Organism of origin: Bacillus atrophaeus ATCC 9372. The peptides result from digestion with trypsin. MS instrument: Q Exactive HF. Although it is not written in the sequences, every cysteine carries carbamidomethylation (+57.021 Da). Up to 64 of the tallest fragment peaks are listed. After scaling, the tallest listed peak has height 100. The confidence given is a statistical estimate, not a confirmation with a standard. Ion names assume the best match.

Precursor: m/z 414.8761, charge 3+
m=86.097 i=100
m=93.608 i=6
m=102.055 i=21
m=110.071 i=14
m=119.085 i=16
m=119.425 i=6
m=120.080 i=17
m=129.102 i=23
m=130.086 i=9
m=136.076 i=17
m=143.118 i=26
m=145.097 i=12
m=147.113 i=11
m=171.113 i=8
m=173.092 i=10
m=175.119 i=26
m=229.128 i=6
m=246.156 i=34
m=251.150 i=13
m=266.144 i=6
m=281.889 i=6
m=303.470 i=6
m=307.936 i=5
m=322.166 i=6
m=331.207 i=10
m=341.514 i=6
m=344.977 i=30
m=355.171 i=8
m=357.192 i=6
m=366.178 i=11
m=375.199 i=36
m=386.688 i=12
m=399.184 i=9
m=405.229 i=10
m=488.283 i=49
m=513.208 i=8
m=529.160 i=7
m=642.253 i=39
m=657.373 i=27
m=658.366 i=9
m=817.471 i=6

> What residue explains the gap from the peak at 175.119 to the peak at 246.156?
The spacing comes out at 71.037. That corresponds to alanine (A), residue mass 71.037.

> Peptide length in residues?
Length: 10 residues.

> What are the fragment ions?
175.12 y1; 246.16 y2; 375.20 y3; 488.28 y4; 251.15 b2; 366.18 b3; 513.21 b4; 642.25 b5; 229.13 y2-NH3; 357.19 y3-H2O; 86.10 immonium L/I; 102.06 immonium E; 110.07 immonium H

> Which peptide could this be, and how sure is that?
IHDM[+15.9949]ELLEAR - 0.99

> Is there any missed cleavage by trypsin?
No, none.